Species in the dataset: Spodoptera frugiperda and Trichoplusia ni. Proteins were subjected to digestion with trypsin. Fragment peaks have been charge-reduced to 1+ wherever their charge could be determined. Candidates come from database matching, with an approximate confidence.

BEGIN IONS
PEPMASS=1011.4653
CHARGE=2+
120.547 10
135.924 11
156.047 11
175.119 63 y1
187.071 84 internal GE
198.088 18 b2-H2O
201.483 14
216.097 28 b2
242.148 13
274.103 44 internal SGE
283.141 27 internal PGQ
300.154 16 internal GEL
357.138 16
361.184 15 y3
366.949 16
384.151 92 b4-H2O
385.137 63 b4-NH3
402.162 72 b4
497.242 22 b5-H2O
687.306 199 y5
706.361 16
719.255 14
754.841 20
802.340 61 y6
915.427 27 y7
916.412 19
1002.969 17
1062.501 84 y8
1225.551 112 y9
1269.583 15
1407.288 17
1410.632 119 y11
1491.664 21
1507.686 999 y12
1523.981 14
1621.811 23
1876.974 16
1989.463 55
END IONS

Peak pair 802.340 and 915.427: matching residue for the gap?
Gap of 113.087 observed, consistent with residue mass 113.084 for leucine or isoleucine (L/I).

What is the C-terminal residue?
Arginine [R].

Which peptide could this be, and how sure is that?
1. QSGELPGQYFLDYYADR: 99%

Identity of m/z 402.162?
m/z 402.162, ion b4, the first 4 residues (QSGE), charge 1+.

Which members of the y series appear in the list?
y1, y3, y5, y6, y7, y8, y9, y11 and y12.

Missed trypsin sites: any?
None were missed.